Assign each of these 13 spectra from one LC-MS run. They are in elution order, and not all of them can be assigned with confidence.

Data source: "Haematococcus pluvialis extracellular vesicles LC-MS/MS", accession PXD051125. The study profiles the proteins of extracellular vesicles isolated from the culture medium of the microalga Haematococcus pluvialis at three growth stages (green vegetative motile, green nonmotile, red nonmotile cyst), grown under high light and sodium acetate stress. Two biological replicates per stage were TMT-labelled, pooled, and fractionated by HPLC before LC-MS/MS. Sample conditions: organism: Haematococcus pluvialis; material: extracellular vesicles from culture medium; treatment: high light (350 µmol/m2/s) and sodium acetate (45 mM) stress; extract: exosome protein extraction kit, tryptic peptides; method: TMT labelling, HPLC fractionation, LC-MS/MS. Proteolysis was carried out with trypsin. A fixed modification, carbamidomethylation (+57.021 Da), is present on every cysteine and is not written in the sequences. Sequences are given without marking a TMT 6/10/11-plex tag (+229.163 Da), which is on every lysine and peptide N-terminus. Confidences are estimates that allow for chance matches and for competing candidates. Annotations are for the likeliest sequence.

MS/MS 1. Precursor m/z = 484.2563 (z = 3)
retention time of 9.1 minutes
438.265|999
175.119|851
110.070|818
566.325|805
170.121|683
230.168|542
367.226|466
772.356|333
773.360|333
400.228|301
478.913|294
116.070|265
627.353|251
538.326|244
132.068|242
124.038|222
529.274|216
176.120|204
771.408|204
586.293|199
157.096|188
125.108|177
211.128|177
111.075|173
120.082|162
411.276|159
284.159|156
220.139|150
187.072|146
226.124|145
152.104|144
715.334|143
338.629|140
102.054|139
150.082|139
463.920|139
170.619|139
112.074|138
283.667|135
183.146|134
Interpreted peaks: y(1) +R (175.119), y(3) +PQ (400.228), y(4) +E (529.274), y(5) +G (586.293), y(6) +E (715.334), y(7) +G (772.356), b(1) +H (367.226), b(2) +A (438.265), b(3) +Q (566.325), b(3)++ (283.667), a(3) (538.326), int. GE (187.072), imm E (102.054), imm H (110.070), whole tag (230.168), imm H iso1 (111.075), y(1) iso1 (176.120), y(7) iso1 (773.360)
Interpretation: HAQLGEGEPQR
Posterior probability: 99%
Intensity explained: 61%

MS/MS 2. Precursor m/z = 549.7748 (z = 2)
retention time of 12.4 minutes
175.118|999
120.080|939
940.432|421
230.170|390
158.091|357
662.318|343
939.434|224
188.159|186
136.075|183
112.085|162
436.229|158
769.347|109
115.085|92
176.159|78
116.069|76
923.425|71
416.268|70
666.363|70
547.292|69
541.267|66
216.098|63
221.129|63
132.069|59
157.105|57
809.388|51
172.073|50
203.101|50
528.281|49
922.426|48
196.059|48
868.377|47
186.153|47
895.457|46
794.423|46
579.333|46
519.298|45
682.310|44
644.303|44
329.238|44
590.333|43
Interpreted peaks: y(1) +R (175.118), y(3) +FN (436.229), b(3) +STE (547.292), b(4) +D (662.318), b(5) +F (809.388), b(6) +N (923.425), y(1)-NH3 (158.091), b(4)-H2O (644.303), a(3) (519.298), imm R-NH3 (112.085), imm F (120.080), whole tag (230.170)
Interpretation: STEDFNR via the M+1 peak
Posterior probability: 85%
Intensity explained: 60%

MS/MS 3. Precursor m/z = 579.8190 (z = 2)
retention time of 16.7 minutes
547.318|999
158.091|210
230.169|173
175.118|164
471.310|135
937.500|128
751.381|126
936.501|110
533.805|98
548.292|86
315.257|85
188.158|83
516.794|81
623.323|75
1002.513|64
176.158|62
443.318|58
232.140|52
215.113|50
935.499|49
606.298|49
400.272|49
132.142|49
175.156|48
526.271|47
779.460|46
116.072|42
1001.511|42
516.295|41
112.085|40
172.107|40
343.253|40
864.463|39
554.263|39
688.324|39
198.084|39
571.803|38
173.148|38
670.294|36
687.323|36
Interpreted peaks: y(1) +R (175.118), y(2) +G (232.140), y(7) (687.323), b(1) +L (343.253), b(2) +G (400.272), b(3) +A (471.310), b(7) (779.460), y(1)-NH3 (158.091), y(2)-NH3 (215.113), y(6)-CH4SO (526.271), y(7)-CH4SO (623.323), y(7)-NH3 (670.294), y(9)-CH4SO (751.381), a(1) (315.257), a(3) (443.318), prec-CH4SO++ (547.318), imm R-NH3 (112.085), whole tag (230.169), y(7) iso1 (688.324)
Interpretation: LGAPPGGM[Oxidation]GR via the M+1 peak
Posterior probability: 95%
Intensity explained: 66%

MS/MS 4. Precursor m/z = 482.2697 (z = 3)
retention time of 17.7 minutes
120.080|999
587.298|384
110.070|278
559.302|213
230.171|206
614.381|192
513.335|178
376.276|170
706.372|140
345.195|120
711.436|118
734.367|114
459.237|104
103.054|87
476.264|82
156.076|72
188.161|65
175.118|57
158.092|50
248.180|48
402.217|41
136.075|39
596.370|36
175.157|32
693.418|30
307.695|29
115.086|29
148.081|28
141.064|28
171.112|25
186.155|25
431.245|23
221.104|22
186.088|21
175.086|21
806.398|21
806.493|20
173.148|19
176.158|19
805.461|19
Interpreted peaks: y(1) +K (376.276), y(2) +H (513.335), y(3) +T (614.381), y(3)++ (307.695), y(4) +P (711.436), b(1) +N[Deamidated] (345.195), b(2) +G (402.217), b(3) +G (459.237), b(4) +Q (587.298), b(5) +F (734.367), y(3)-H2O (596.370), y(4)-H2O (693.418), a(3) (431.245), a(4) (559.302), a(5) (706.372), prec-H2O+++ (476.264), int. GQ-CO (158.092), int. GQ (186.088), imm H (110.070), imm F (120.080), whole tag (230.171)
Interpretation: N[Deamidated]GGQFPTHK
Posterior probability: 99%
Intensity explained: 84%

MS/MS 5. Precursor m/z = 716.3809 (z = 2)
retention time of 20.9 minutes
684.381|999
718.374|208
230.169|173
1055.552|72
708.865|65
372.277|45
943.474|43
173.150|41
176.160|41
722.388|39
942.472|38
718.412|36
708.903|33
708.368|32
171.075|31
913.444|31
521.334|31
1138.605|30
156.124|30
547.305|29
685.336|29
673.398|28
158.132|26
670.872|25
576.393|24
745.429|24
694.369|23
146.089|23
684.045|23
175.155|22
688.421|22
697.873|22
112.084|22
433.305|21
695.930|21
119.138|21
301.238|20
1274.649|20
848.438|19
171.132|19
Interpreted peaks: y(2) +GK (433.305), y(5) +SDS (722.388), y(7) +GY (942.472), y(8) +L (1055.552), b(3) +M[Oxidation]LG (547.305), b(6)-CH4SO (848.438), prec-CH4SO++ (684.381), whole tag (230.169), y(7) iso1 (943.474)
Interpretation: M[Oxidation]LGYSDSGK
Posterior probability: 75%

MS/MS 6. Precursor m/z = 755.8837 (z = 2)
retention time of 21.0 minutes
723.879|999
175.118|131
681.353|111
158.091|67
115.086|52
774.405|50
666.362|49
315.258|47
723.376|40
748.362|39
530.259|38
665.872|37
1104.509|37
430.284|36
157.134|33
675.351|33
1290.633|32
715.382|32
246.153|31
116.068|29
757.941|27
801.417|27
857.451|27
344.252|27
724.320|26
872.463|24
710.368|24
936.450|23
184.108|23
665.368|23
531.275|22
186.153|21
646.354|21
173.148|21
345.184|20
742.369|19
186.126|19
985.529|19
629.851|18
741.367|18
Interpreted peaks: y(1) +R (175.118), y(2) +A (246.153), y(6) (646.354), y(7) +Q (774.405), b(2) +LS (430.284), b(6) (936.450), y(1)-NH3 (158.091), y(10)-CH4SO (1104.509), b(7)-CH4SO (985.529), a(1) (315.258), prec-CH4SO++ (723.879)
Interpretation: LSCM[Oxidation]QAISEAR
Posterior probability: 99%
Intensity explained: 62%

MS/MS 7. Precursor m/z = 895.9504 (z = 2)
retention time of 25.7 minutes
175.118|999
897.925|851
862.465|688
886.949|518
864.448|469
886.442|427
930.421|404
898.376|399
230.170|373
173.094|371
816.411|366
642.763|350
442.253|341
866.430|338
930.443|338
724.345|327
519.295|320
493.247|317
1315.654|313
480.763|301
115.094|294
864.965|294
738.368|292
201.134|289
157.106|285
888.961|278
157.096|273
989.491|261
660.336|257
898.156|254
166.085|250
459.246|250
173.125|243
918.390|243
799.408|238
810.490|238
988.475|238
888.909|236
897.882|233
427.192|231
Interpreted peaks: y(1) +R (175.118), y(9) (988.475), y(4)-NH3 (459.246), prec-H2O++ (886.442), prec-NH3++ (886.949), whole tag (230.170)
Interpretation: EAAETAAESPQGMLR via the M+1 peak
Posterior probability: 50%
Other possibilities: SSAWYTTSIATSMR [15%]
The evidence is split between these peptides.

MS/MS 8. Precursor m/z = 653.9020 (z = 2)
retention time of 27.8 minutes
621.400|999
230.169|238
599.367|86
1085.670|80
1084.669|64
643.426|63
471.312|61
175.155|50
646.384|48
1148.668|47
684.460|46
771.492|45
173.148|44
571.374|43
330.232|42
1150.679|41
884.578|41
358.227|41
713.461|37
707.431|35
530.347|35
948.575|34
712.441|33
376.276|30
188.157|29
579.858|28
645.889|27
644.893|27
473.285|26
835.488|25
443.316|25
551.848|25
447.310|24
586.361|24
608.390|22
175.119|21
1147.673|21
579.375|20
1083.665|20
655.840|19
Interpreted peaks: y(1) +K (376.276), y(2) +A (447.310), y(4) +LM[Oxidation] (707.431), y(5) +Q (835.488), y(6) +L (948.575), b(1) +Q (358.227), b(2) +L (471.312), b(3) +Q (599.367), b(4) +L (712.441), y(3)-CH4SO (530.347), y(5)-CH4SO (771.492), y(6)-CH4SO (884.578), a(1) (330.232), a(2) (443.316), a(3) (571.374), a(4) (684.460), prec-CH4SO++ (621.400), prec-NH3++ (644.893), whole tag (230.169)
Interpretation: QLQLM[Oxidation]AK via the M+1 peak
Posterior probability: 99%
Intensity explained: 72%

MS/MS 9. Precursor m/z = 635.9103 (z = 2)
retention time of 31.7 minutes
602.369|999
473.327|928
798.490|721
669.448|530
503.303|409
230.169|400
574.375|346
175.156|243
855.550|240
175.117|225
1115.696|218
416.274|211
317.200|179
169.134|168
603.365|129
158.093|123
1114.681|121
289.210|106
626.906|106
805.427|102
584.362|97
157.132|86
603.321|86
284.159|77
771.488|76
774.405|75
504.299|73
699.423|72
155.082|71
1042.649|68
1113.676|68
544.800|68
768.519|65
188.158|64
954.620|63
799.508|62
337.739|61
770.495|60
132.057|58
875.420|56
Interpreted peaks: y(2) +PK (473.327), y(4) +PV (669.448), y(5) +V (768.519), y(6) +S (855.550), y(7) +V (954.620), b(1) +S (317.200), b(2) +V (416.274), b(3) +S (503.303), b(4) +V (602.369), b(5) +P (699.423), b(6) +V (798.490), b(4)-H2O (584.362), a(1) (289.210), a(4) (574.375), a(6) (770.495), prec-H2O++ (626.906), int. SVP (284.159), whole tag (230.169)
Interpretation: SVSVPVPK
Posterior probability: 99%
Intensity explained: 71%

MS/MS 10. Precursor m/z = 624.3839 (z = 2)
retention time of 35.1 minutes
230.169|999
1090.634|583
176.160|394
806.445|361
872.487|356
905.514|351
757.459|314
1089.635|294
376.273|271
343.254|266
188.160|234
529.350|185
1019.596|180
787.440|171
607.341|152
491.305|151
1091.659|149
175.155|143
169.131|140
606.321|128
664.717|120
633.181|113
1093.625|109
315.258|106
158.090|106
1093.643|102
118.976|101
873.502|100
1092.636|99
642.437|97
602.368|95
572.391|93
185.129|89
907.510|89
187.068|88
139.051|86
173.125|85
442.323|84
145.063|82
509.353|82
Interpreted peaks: y(1) +K (376.273), y(2) +D (491.305), y(3) +D (606.321), y(5) +SL (806.445), y(6) +V (905.514), b(1) +L (343.254), b(2) +V (442.323), b(3) +S (529.350), b(4) +L (642.437), b(5) +D (757.459), b(6) +D (872.487), a(1) (315.258), whole tag (230.169)
Interpretation: LVSLDDK
Posterior probability: 99%
Intensity explained: 47%

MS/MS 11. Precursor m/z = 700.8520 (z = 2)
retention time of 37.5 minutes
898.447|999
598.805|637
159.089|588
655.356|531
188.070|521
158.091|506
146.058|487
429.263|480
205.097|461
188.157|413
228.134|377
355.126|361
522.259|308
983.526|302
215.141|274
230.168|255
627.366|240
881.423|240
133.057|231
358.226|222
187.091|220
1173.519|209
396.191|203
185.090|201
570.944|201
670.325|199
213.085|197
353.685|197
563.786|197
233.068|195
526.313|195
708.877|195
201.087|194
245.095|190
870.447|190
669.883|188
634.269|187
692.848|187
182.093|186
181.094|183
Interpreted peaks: y(1) +W (205.097), b(1) +Q (358.226), b(2) +A (429.263), b(3) +P (526.313), b(4) +E (655.356), b(6) +DQ (898.447), b(6)-NH3 (881.423), a(4) (627.366), a(6) (870.447), imm W (159.089), whole tag (230.168)
Interpretation: QAPEDQLNAW
Posterior probability: 99%
Intensity explained: 36%

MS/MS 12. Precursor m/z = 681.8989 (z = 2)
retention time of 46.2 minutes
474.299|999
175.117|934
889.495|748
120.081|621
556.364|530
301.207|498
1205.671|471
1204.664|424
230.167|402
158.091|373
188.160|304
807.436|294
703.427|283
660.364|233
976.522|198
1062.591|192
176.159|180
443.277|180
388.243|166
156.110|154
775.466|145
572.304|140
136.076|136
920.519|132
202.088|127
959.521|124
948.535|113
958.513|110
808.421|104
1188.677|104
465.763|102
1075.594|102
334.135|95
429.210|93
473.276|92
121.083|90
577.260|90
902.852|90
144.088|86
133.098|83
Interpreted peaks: y(1) +R (175.117), y(4) +SVL (474.299), y(6) +AD (660.364), y(7) +F (807.436), y(8) +L (920.519), y(10) +AA (1062.591), b(1) +A (301.207), b(3) +AA (443.277), b(4) +L (556.364), b(5) +F (703.427), b(7) +AD (889.495), b(8) +S (976.522), b(9) +V (1075.594), b(10) +L (1188.677), y(1)-NH3 (158.091), y(5)-NH3 (572.304), b(8)-H2O (958.513), a(8) (948.535), imm F (120.081), whole tag (230.167), imm F iso1 (121.083), b(8)-H2O iso1 (959.521)
Interpretation: AAALFADSVLR
Posterior probability: 99%
Intensity explained: 72%

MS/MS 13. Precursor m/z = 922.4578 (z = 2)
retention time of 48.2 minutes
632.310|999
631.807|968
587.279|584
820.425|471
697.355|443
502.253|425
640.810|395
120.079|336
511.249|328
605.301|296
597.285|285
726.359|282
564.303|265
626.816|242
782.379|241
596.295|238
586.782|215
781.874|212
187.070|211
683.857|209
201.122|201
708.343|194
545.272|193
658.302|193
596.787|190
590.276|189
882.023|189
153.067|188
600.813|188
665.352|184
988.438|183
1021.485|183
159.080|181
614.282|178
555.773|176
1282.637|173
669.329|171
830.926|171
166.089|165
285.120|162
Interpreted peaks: y(1) +F (166.089), y(5) (564.303), b(5) (820.425), b(7) +SN (1021.485), imm F (120.079)
Interpretation: AVCM[Oxidation]ISNSTAIGEVF
Posterior probability: 65%